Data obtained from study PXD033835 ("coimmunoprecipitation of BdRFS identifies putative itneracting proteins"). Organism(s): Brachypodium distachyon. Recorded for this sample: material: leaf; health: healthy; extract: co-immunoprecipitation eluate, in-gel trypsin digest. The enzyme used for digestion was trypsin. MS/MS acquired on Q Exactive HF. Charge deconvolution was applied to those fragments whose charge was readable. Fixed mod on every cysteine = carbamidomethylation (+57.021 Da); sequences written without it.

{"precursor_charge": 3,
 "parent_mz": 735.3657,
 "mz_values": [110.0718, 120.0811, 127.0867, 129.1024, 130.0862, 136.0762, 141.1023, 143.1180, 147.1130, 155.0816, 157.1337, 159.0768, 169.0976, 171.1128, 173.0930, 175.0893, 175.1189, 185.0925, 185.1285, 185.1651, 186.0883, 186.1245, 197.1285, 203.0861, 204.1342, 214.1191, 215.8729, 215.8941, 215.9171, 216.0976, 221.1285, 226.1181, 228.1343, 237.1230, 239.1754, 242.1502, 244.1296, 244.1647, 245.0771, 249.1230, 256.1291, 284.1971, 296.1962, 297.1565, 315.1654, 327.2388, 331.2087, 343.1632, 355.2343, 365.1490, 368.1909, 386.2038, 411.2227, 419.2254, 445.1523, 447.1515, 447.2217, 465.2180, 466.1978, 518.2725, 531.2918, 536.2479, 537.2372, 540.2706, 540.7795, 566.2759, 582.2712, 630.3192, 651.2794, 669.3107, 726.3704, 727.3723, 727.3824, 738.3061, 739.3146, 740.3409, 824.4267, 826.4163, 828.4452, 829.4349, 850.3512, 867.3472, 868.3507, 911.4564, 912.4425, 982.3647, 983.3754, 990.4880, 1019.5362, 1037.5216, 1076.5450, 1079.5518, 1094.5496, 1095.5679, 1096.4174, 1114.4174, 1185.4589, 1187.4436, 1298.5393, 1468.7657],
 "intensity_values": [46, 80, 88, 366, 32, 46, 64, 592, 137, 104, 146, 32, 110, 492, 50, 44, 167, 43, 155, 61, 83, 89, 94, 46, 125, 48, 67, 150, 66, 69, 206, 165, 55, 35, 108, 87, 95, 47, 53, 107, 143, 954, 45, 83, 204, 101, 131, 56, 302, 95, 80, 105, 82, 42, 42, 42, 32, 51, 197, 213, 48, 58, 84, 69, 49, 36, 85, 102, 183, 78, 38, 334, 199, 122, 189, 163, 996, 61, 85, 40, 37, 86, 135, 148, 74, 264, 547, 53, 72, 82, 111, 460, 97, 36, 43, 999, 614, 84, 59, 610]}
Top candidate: ATAAAPVVDEEAPASPPPSDVGR [secure, 99%]
Modifications: none | Molecular formula: C94H150N26O35 | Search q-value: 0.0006 | Source protein: Thioredoxin reductase (LOC100829068, A0A0Q3NCX3) | Protein's organism: Brachypodium distachyon | Neutral mass: 2203.075 Da | Residues the ladder does not order: A1-T2, P6-A12, P13-A14, P18-D20, V21-G22
Fragment assignments:
| m/z | ion |
|---|---|
| 155.0816 | b2-H2O+ |
| 173.0930 | b2+ |
| 175.1189 | y1+ |
| 214.1191 | internal-AAA |
| 226.1181 | b3-H2O+ |
| 244.1296 | b3+ |
| 256.1291 | internal-PAS |
| 296.1962 | internal-PVV |
| 297.1565 | b4-H2O+ |
| 315.1654 | b4+ |
| 331.2087 | y3+ |
| 368.1909 | b5-H2O+ |
| 386.2038 | b5+ |
| 411.2227 | internal-PVVD |
| 447.2217 | y9-H2O++ |
| 540.2706 | y11++ |
| 630.3192 | y6+ |
| 669.3107 | internal-PVVDEE |
| 727.3723 | y7+ |
| 824.4267 | y8+ |
| 911.4564 | y9+ |
| 1079.5518 | y11+ |